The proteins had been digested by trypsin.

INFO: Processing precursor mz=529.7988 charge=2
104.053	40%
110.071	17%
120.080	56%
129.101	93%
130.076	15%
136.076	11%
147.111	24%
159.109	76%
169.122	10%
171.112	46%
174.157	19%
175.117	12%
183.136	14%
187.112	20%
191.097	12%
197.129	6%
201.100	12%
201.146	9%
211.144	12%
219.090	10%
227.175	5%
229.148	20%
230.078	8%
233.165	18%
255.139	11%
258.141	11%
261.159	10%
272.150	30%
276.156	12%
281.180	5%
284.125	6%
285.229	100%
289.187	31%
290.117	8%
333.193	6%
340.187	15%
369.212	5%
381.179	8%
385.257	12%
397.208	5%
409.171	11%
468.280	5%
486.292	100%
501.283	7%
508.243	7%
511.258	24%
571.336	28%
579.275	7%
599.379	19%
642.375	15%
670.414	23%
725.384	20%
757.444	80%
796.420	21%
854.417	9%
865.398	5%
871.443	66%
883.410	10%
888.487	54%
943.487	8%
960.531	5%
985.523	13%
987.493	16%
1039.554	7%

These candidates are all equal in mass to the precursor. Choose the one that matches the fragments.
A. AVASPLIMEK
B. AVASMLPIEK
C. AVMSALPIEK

C. Matched b and y fragment ions: 4 for A, 6 for B and 8 for C.

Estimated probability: 99%
Peak assignments: M immonium = 104.053 | y1-H2O = 129.101 | y1 = 147.111 | b2 = 171.112 | y2-H2O = 258.141 | y2 = 276.156 | int MSA = 290.117 | int PIE = 340.187 | int SALP = 369.212 | y4-H2O = 468.280 | y4 = 486.292 | y5 = 599.379 | y6 = 670.414 | y7 = 757.444 | y8-NH3 = 871.443 | y8 = 888.487